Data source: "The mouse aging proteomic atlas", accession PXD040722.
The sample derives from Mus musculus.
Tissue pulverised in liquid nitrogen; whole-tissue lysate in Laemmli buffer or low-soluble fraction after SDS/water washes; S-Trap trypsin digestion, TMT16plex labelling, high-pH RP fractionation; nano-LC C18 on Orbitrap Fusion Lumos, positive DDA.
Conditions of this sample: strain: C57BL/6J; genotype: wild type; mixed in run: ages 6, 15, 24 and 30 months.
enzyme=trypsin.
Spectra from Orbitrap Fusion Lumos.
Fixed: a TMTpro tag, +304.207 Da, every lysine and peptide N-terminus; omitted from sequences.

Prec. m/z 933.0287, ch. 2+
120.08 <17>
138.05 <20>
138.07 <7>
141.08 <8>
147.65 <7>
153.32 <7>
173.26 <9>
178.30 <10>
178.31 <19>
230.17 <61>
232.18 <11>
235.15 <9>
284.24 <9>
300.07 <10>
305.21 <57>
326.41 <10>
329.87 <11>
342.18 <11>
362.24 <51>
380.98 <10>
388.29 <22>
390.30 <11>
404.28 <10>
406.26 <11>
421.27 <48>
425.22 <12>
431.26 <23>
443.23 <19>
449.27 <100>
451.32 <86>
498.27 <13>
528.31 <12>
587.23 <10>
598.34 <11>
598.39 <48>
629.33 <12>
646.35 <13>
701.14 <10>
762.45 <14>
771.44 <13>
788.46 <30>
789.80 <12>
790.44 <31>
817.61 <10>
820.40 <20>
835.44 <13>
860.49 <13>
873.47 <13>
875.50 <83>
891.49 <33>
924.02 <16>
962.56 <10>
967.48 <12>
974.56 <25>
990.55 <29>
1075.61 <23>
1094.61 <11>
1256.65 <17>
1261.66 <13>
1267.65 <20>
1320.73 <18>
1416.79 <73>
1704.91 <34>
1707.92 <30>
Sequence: GSPPFTVSW[Trp->Kynurenin]FK (prob. 90%)
Mods: oxidation to kynurenine on W9
Matched intensity: 62%
Cleavages seen: 8 of 10
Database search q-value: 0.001
From protein: Titin (Ttn, A2ASS6)
Location: 8688-8698
Taxon: Mus musculus
Neutral mass: 1864.043 Da
Order taken from the database: P3-F5
Peak assignments: imm F 120.08; intact tag 305.21; int PPF 342.18; b1 362.24; a2 421.27; b2-H2O 431.26; int PPFT 443.23; b2 449.27; y1 451.32; b3-H2O 528.31; y2 598.39; int PPFTVS 629.33; a5 762.45; y3-NH3 771.44; y3 788.46; b5 790.44; b6-H2O 873.47; y4 875.50; b6 891.49; prec-H2O²⁺ 924.02; a7 962.56; y5 974.56; b7 990.55; y6 1075.61; b9 1267.65; y9 1416.79